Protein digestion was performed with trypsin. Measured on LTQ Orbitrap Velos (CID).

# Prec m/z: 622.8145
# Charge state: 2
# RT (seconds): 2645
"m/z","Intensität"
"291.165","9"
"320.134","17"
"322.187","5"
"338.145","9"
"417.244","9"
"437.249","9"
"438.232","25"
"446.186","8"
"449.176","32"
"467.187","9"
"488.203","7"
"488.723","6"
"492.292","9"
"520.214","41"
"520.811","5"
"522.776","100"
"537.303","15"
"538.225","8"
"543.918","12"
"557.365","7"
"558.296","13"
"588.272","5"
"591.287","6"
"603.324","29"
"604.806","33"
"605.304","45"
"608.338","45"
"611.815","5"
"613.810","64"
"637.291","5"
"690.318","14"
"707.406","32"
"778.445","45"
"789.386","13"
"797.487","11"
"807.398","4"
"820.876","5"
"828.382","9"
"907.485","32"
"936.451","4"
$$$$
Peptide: EAHEAVAVFGSK
Posterior probability: 0.99
Elemental formula: C55H85N15O18; Monoisotopic mass: 1243.6197 Da; Matched intensity: 70%; Backbone bonds with an ion: 9 of 11
Assignments:
- 291.165: y3
- 438.232: y4
- 537.303: y5
- 608.338: y6
- 707.406: y7
- 778.445: y8
- 907.485: y9
- 522.776: y10(2+)
- 558.296: y11(2+)
- 338.145: b3
- 467.187: b4
- 538.225: b5
- 637.291: b6
- 807.398: b8
- 320.134: b3-H2O
- 449.176: b4-H2O
- 520.214: b5-H2O
- 690.318: b7-H2O
- 789.386: b8-H2O
- 936.451: b9-H2O
- 613.810: parent-H2O(2+)